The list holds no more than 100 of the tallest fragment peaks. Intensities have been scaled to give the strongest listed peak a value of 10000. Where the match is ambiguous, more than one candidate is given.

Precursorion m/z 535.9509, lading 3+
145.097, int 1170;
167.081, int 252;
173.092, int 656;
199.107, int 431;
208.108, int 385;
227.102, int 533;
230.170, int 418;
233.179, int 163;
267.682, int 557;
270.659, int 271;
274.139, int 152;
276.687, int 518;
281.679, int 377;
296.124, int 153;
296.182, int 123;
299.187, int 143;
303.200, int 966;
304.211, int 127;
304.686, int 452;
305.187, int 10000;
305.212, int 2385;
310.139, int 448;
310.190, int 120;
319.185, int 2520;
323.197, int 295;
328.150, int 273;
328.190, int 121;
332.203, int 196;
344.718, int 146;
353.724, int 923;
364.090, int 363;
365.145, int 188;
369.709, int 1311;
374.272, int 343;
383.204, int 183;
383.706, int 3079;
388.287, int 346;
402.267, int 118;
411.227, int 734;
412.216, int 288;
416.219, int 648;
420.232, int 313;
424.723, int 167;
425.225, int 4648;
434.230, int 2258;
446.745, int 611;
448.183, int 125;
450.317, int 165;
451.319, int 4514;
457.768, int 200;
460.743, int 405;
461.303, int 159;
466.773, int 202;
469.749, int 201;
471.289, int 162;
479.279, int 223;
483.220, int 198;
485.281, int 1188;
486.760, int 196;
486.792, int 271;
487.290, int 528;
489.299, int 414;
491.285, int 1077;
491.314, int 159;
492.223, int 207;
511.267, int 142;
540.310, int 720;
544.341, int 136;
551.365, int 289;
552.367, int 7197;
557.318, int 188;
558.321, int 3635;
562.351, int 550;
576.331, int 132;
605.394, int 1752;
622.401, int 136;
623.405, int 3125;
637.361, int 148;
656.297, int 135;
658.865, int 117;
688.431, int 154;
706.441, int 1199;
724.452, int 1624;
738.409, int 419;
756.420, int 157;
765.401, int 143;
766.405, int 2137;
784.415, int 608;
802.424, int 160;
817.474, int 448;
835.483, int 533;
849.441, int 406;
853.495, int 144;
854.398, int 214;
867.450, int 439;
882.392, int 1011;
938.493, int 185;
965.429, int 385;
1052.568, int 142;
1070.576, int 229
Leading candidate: [TMTpro]-PSS[Phospho]PETATK[TMTpro]
Estimated confidence: almost certain
PTMs: a TMTpro tag on the N-terminus, phosphorylation on S3 and a TMTpro tag on K9
Formula: C54[13C]14H115N12[15N]4O25P
Cleavages seen: 8 of 8
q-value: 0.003
Source protein: Serine/arginine repetitive matrix protein 2 (SRRM2, Q9UQ35)
Precursor neutral mass: 1604.831 Da
Order not shown by the fragments: none
Assignments:
267.682	y2-H2O++
274.139	int. TAT
276.687	y2++
303.200	y3-H2O++
305.212	cleaved tag
310.139	int. PET-H2O
328.150	int. PET
353.724	y4-H2O++
374.272	a1
402.267	b1
451.319	y1
461.303	a2
466.773	y6-H2O++
471.289	b2-H2O
489.299	b2
552.367	y2
558.321	b3-H3PO4
605.394	y3-H2O
623.405	y3
656.297	b3
706.441	y4-H2O
724.452	y4
784.415	b5-H3PO4
835.483	y5-H2O
853.495	y5
854.398	a5
882.392	b5
965.429	b6-H2O

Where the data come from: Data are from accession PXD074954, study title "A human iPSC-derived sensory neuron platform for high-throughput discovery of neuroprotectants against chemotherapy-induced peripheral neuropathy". Biological source: Homo sapiens. Recorded for this sample: run type: fraction series; extract: Fe-NTA phosphopeptide enrichment; fraction: 4. Digestion: trypsin. The instrument in this experiment was Orbitrap Ascend; ions were fragmented by HCD.